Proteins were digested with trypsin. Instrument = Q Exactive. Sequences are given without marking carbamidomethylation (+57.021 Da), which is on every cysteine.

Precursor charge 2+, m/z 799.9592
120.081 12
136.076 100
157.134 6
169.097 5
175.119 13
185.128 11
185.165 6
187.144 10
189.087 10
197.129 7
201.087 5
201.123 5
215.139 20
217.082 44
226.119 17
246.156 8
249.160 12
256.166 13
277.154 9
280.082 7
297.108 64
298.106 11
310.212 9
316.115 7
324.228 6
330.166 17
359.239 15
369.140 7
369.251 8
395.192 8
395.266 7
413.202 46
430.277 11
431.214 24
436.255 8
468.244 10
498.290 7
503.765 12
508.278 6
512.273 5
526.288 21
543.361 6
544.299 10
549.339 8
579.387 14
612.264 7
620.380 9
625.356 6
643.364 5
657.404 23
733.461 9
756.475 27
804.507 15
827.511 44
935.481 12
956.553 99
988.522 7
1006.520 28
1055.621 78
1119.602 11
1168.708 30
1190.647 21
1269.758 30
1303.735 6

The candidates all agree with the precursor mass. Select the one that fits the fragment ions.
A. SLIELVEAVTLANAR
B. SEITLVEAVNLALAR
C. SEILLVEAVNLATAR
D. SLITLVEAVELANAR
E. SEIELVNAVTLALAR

Selected: B, SEITLVEAVNLALAR. Matched b and y ion counts: 4 for A, 17 for B, 5 for C, 4 for D and 8 for E.

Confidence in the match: 99%
What each peak is:
mz,ion
157.134,internal LA-CO
175.119,y1
185.128,internal LA
187.144,internal IT-CO
189.087,a2
197.129,internal IT-H2O
201.087,internal EA
215.139,internal IT
217.082,b2
246.156,y2
256.166,internal ALA
330.166,b3
359.239,y3
369.251,internal LALA
413.202,b4-H2O
430.277,y4
431.214,b4
526.288,b5-H2O
543.361,y5
544.299,b5
625.356,b6-H2O
643.364,b6
657.404,y6
756.475,y7
827.511,y8
956.553,y9
1055.621,y10
1168.708,y11
1269.758,y12